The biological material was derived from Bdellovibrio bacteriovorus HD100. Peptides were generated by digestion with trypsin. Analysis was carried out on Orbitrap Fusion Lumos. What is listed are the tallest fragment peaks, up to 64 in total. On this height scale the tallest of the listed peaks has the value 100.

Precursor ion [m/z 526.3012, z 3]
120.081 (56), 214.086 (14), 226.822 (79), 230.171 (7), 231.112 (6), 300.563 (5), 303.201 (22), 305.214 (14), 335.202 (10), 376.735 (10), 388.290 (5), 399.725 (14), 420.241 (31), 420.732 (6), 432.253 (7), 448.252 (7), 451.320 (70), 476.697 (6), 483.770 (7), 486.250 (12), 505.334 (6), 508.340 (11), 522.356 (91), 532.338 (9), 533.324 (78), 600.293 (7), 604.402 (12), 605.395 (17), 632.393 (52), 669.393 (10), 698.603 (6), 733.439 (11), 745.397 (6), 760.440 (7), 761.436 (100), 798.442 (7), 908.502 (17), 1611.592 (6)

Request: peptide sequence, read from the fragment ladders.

The 3+ precursor at m/z 526.3012 corresponds to a neutral mass of 1575.882 Da.

In the y series, reading runs from the C-terminus and begins at water plus a proton (19.018):
y1 451.320: +432.302 = K(+304.21)
y2 522.356: +71.036 = A
y3 669.393: +147.037 = M(+15.99)
Mass difference, last y ion to MH+: 907.50 = a gap (residues unknown)

b ladder, starting at 1.007 for a proton, read from the N-terminus:
b1 420.241: +419.234 = D with the terminal +304.21
b2 533.324: +113.083 = L/I
b3 632.393: +99.069 = V
b4 761.436: +129.043 = E
b5 908.502: +147.066 = F
Gap between the last b ion and the whole peptide (MH+, less water): 650.38 = a gap (residues unknown)

The peptide in the match is (tmtpro)-DLVEFM(ox)AK(tmtpro), at 1575.883 Da by calculation. The steps do not tell L from I, so the letters chosen there are not shown by the ladders.

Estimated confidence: 99%
Interpreted peaks: 120.081 [imm F], 303.201 [y(3)-CH4SO²⁺], 305.214 [intact tag], 335.202 [y(3)²⁺], 420.241 [b(1)], 451.320 [y(1)], 505.334 [a(2)], 522.356 [y(2)], 533.324 [b(2)], 604.402 [a(3)], 605.395 [y(3)-CH4SO], 632.393 [b(3)], 669.393 [y(3)], 733.439 [a(4)], 761.436 [b(4)], 908.502 [b(5)]